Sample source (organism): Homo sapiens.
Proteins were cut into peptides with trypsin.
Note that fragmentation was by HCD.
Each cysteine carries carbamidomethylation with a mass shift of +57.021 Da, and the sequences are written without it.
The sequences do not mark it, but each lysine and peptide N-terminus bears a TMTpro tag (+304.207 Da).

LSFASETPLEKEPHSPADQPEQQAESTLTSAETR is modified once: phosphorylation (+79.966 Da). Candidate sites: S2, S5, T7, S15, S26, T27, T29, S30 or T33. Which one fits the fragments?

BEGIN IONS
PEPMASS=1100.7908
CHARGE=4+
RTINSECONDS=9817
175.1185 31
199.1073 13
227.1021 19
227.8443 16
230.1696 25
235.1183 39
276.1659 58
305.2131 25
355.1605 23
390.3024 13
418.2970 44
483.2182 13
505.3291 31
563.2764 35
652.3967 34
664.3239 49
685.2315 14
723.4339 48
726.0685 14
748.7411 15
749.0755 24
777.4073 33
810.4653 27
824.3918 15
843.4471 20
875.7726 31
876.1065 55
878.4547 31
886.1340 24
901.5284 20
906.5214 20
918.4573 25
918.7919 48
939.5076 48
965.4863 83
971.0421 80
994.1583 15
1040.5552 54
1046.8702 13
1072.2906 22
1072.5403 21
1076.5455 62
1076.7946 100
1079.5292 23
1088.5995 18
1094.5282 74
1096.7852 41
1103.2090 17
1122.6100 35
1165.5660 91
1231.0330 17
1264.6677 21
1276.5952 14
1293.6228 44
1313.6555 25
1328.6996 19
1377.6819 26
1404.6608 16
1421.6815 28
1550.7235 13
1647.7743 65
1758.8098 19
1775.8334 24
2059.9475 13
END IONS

The modified residue is S15: LSFASETPLEKEPHS[+79.9663]PADQPEQQAESTLTSAETR. Localization to S15 is in line with b11^2+ at 906.5214, b12^2+ at 971.0421 and b7 at 1040.5552; localization to T7 is not. A modification at S15 accounts for b6 at 939.5076, b12^2+ at 971.0421 and b7 at 1040.5552, whereas one at S5 does not. Localization to S15 is in line with y9 at 965.4863, y10 at 1094.5282 and y11 at 1165.5660; localization to S26 is not.

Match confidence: 0.99
Fragment assignments:
175.12  y1
199.11  int TP
227.10  int EP
235.12  int PH
276.17  y2
305.21  tag ion
355.16  int QPE
390.30  a1
418.30  b1
483.22  int QPEQ
505.33  b2
563.28  y5
652.40  b3
664.32  y6
685.23  int PHS[+79.9663]PAD
723.43  b4
777.41  y7
810.47  b5
824.39  y15^2+
875.77  b18^3+
876.11  b18^3+ isotope
878.45  y8
901.53  int PLEKE
906.52  b11^2+
918.46  b19^3+
918.79  b19^3+ isotope
939.51  b6
965.49  y9
971.04  b12^2+
1040.56  b7
1094.53  y10
1122.61  b15-H3PO4^2+
1165.57  y11
1276.60  y12-NH3
1293.62  y12
1404.66  y13-NH3
1421.68  y13
1550.72  y14
1647.77  y15
1758.81  y16-NH3
1775.83  y16